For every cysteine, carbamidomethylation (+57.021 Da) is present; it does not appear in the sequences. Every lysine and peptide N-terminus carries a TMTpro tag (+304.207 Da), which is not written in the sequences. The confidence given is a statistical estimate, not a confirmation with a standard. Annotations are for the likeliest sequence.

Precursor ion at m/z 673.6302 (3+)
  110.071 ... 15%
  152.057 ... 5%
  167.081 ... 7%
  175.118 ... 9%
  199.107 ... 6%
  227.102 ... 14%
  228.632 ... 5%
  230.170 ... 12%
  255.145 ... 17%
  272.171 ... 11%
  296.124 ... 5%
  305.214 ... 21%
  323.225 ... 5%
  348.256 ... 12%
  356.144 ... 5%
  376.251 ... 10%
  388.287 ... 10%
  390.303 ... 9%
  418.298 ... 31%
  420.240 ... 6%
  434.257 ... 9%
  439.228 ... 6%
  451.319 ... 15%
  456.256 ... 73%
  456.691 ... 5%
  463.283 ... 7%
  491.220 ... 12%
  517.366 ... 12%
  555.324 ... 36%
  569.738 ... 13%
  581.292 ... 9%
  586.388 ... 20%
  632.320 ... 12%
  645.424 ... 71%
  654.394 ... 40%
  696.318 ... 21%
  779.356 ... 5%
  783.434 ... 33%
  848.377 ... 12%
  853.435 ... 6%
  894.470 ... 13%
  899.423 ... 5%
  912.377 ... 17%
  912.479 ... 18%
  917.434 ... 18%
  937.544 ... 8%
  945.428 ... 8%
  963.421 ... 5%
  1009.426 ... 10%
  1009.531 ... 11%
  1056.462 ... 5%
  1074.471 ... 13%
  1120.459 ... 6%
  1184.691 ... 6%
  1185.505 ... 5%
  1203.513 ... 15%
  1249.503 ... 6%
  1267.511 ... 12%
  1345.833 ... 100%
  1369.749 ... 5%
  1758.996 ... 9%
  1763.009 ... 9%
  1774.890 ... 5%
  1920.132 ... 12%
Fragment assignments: y1 +R at 175.118, y2 +P at 272.171, y4 +PS at 456.256, y4(2+) at 228.632, y5 +V at 555.324, y6 +V at 654.394, y7 +E at 783.434, y8 +E at 912.479, y9 +P at 1009.531, b1 +E at 434.257, b2 +M(+15.99) at 581.292, b3 +D at 696.318, y2-17 at 255.145, y4-17 at 439.228, y8-18 at 894.470, b3-64 at 632.320, b4-64 at 779.356, b5-98 at 912.377, b6-98 at 1009.426, b8-98 at 1267.511, internal PEE at 356.144, tag ion at 305.214
Call: EM(+15.99)DM(+15.99)S(+79.97)PEEVVPSPR (prob. 99%)
PTMs: oxidation on M2, oxidation on M4 and phosphorylation on S5
Calculated monoisotopic mass: 2017.8699 Da
Precursor mass error: -0.5 ppm
Share of listed intensity explained: 41%
Cleavages seen: 11 of 13
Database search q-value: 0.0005
Protein match: E3 ubiquitin-protein ligase TRIM32 (Trim32, Q66H79)
Protein's organism: Rattus norvegicus
Order not fixed by the main ion series: M4-S5, P11-S12

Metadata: organism=Rattus norvegicus. The sample: material: hippocampus; time: aged (70 weeks old at start); extract: phosphopeptide enrichment; tmt mix: ethanol gavage and water gavage rats; fraction: 11. Proteolytic enzyme: trypsin. Instrument used: Q Exactive HF.